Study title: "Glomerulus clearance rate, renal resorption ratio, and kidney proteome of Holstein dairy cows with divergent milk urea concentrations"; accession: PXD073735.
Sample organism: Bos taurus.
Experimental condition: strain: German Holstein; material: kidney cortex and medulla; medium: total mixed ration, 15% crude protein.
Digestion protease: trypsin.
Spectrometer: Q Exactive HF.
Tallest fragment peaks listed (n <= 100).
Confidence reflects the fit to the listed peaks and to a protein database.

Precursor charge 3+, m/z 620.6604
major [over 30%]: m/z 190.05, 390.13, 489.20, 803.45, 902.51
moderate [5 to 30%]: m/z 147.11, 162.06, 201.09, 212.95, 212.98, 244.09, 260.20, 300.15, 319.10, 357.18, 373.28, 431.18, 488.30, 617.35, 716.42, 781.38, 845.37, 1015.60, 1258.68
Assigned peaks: 147.11 y(1), 260.20 y(2), 373.28 y(3), 488.30 y(4), 617.35 y(5), 716.42 y(6), 803.45 y(7), 902.51 y(8), 1015.60 y(9), 1258.68 y(11), 190.05 b(1), 319.10 b(2), 390.13 b(3), 489.20 b(4), 845.37 b(7), 162.06 a(1), 201.09 int. EA, 244.09 int. NE, 300.15 int. EAV, 357.18 int. LNE, 431.18 int. SVED
Likeliest peptide: (+42.01)-M(+15.99)EAVLNELVSVEDLLK (prob. 0.99)
Modifications: acetylation on the N-terminus and oxidation on M1 | Chemical formula: C81H138N18O29S | Calculated mass: 1858.9598 Da | Precursor mass error: -0.2 ppm | Intensity explained: 93% | Bond coverage: 14 of 15 | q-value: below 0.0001 | Protein match: Mitochondrial fission 1 protein (FIS1, Q3T0I5) | Organism: Bos taurus | Observed mass: 1858.959 Da | Residues whose order the peaks leave open: N6-E7